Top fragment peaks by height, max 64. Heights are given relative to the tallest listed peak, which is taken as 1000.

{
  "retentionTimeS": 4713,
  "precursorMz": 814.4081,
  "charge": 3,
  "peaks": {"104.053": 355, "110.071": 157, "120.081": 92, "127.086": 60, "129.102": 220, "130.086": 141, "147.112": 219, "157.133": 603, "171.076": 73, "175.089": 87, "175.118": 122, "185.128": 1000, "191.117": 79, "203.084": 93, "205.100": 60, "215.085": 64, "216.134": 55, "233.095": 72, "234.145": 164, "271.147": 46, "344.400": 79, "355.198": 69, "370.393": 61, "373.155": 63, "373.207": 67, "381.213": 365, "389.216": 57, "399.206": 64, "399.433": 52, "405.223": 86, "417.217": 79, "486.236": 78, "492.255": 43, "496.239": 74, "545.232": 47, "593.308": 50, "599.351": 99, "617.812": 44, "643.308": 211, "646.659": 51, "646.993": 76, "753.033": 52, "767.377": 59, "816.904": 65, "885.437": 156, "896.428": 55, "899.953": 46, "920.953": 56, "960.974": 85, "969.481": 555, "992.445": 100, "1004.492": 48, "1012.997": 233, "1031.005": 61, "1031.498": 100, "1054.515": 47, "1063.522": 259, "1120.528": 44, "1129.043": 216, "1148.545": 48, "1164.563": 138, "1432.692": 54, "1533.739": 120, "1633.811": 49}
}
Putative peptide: IAMTSPAHVTGINRPHDFDFSK [99%]
Bond coverage: 17 of 21
Protein match: Primer terminal protein (3, P03681)
Position in protein: 131-152
Observed mass: 2440.202 Da
Residues whose order the peaks leave open: G11-N13, P15-D17
Fragment assignments: 104.053 [imm. M]; 110.071 [imm. H]; 120.081 [imm. F]; 129.102 [y1-H2O]; 130.086 [y1-NH3]; 147.112 [y1]; 157.133 [a2]; 175.089 [int AM-CO]; 185.128 [b2]; 203.084 [int AM]; 205.100 [int MT-CO]; 215.085 [int MT-H2O]; 216.134 [y2-H2O]; 233.095 [int MT]; 234.145 [y2]; 381.213 [y3]; 399.206 [b4-H2O]; 405.223 [int PAHV]; 417.217 [b4]; 486.236 [b5-H2O]; 496.239 [y4]; 643.308 [y5]; 753.033 [y20 3+]; 767.377 [y13 2+]; 816.904 [y14 2+]; 885.437 [y15 2+]; 899.953 [b17 2+]; 920.953 [y16 2+]; 960.974 [y17-NH3 2+]; 969.481 [y17 2+]; 992.445 [y8]; 1004.492 [y18-NH3 2+]; 1012.997 [y18 2+]; 1031.005 [b19 2+]; 1031.498 [b19 2+ M+1]; 1054.515 [y19-H2O 2+]; 1063.522 [y19 2+]; 1120.528 [y20-NH3 2+]; 1129.043 [y20 2+]; 1148.545 [y9]; 1164.563 [y21 2+]; 1432.692 [y12]; 1533.739 [y13]

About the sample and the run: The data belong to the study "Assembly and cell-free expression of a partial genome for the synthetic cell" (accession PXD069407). The sample: material: cell-free expression reaction (PURE system); time: 16 h at 37 °C; extract: tryptic digest. The digesting enzyme was trypsin. Instrument for these spectra: Q Exactive.